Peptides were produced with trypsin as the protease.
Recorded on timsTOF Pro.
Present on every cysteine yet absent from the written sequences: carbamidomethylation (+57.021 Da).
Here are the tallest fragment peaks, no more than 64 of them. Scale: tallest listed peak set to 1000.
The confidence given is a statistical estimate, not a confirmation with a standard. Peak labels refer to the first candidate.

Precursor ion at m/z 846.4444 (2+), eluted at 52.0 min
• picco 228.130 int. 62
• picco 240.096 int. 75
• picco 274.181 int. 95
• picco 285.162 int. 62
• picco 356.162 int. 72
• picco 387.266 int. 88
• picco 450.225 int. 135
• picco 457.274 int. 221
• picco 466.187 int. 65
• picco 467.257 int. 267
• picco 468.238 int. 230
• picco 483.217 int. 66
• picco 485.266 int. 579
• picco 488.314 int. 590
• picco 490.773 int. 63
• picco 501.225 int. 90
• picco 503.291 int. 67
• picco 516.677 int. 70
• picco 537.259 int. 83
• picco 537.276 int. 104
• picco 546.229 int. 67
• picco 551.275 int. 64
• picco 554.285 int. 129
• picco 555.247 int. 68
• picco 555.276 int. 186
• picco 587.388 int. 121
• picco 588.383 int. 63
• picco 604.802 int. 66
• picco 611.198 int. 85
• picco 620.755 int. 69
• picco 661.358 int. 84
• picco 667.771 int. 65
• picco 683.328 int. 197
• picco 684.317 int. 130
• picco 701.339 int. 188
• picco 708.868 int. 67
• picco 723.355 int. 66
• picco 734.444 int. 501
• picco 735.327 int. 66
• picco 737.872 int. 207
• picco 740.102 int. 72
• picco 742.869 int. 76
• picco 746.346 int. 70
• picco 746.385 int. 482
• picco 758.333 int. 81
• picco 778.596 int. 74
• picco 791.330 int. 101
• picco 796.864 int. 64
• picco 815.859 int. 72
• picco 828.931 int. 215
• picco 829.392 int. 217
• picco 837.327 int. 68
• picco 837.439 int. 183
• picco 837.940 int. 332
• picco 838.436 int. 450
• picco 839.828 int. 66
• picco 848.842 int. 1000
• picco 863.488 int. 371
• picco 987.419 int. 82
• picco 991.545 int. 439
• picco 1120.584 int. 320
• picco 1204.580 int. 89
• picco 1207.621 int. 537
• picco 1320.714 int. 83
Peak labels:
- 274.181: y_2+ +VR
- 387.266: y_3+ +I
- 488.314: y_4+ +T
- 587.388: y_5+ +V
- 734.444: y_6+ +F
- 863.488: y_7+ +E
- 991.545: y_8+ +Q
- 1120.584: y_9+ +E
- 1207.621: y_10+ +S
- 1320.714: y_11+ +L
- 746.385: y_13++ +GN
- 485.266: b_5+
- 701.339: b_7+ +SE
- 829.392: b_8+ +Q
- 1204.580: b_11+ +EFV
- 708.868: y_12-H2O++
- 737.872: y_13-NH3++
- 467.257: b_5-H2O+
- 468.238: b_5-NH3+
- 554.285: b_6-H2O+
- 555.276: b_6-NH3+
- 683.328: b_7-H2O+
- 684.317: b_7-NH3+
- 457.274: a_5+
- 837.439: parent-H2O++
- 837.940: parent-NH3++
- 228.130: NL internal
- 838.436: parent-NH3++ isotope
Top candidate: TVGNLSEQEFVTIVR, 0.99
Modifications: none; Calculated mass: 1690.8890 Da; Precursor error: -8.7 ppm; Bonds covered: 11 of 14; Observed mass: 1690.874 Da; Termini: one end was not made by the enzyme; Stretches of unproven order: T1-V2, G3-N4, V14-R15